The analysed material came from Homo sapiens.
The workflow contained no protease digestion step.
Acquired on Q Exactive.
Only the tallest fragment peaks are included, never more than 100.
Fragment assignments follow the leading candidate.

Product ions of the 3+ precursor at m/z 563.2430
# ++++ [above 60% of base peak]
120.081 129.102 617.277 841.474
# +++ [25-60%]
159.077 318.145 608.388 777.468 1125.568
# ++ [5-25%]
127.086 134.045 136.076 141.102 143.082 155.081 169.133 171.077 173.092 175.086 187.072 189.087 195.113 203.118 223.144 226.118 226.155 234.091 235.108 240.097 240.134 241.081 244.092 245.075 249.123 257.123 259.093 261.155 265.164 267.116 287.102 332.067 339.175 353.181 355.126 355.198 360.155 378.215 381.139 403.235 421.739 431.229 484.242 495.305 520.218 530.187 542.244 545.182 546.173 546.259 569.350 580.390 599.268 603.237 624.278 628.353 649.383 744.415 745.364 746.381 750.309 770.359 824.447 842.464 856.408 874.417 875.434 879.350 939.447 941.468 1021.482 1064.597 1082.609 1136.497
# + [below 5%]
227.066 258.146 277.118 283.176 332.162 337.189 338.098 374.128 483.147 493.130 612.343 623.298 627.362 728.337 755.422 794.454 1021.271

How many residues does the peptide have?
Number of residues: 13.

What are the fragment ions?
134.045 y1 +D | 520.218 y4 +KEE | 617.277 y5 +P | 745.364 y6 +K | 874.417 y7 +E | 1021.482 y8 +F | 1136.497 y9 +D | 245.075 y2-H2O | 599.268 y5-H2O | 728.337 y6-NH3 | 856.408 y7-H2O | 624.278 y10-NH3^2 | 360.155 b3-CH4SO | 603.237 b5-CH4SO | 750.309 b6-CH4SO | 879.350 b7-CH4SO | 267.116 a2 | 337.189 int EKP-H2O | 355.198 int EKP | 484.242 int PKEE | 120.081 imm(F)

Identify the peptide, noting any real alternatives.
1) M[Oxidation]FEQDFEKPKEED (99%)

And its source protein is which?
Enamelin (ENAM, Q9NRM1), residues 219 to 231.